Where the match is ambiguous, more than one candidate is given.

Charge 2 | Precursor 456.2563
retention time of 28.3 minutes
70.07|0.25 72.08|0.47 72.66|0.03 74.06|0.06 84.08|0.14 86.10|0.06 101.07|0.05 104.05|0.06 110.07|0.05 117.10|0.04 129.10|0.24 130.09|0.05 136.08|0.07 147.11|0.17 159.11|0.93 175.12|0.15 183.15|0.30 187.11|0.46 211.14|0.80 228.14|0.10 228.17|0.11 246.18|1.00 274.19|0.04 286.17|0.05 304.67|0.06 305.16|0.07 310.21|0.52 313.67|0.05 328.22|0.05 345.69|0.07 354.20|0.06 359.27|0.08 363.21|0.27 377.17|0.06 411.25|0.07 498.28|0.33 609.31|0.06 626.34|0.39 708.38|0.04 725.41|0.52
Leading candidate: SVVQSHVR
ID confidence: near certain, 99%
Chemical formula: C38H66N14O12
Calculated mass: 910.4985 Da
Precursor mass error: -0.5 ppm
Share of listed intensity explained: 50%
Cleavages seen: 6 of 7
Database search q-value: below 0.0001
Neutral mass: 910.498 Da
Order taken from the database: S1-V2
Fragment matches: 159.11 = a(2) | 725.41 = y(6) | 72.08 = imm. V | 187.11 = b(2) | 626.34 = y(5) | 498.28 = y(4) | 363.21 = y(6)^2 | 175.12 = y(1) | 228.14 = VQ internal | 411.25 = y(3) | 305.16 = y(5)-NH3^2 | 609.31 = y(5)-NH3 | 304.67 = y(5)-H2O^2 | 354.20 = y(6)-H2O^2 | 110.07 = imm. H | 286.17 = b(3) | 313.67 = y(5)^2 | 101.07 = imm. Q | 708.38 = y(6)-NH3 | 274.19 = y(2)

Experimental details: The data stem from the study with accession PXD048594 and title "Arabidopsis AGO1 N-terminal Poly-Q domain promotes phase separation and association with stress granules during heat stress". Sample source (organism): Arabidopsis thaliana. GFP-trap magnetic IP from ground seedlings, on-bead trypsin digestion, nanoLC-MS/MS on Q Exactive Plus with EASY-nanoLC 1000; Mascot and Proline spectral counts. Enzyme: trypsin. The peptides were measured on Q Exactive Plus.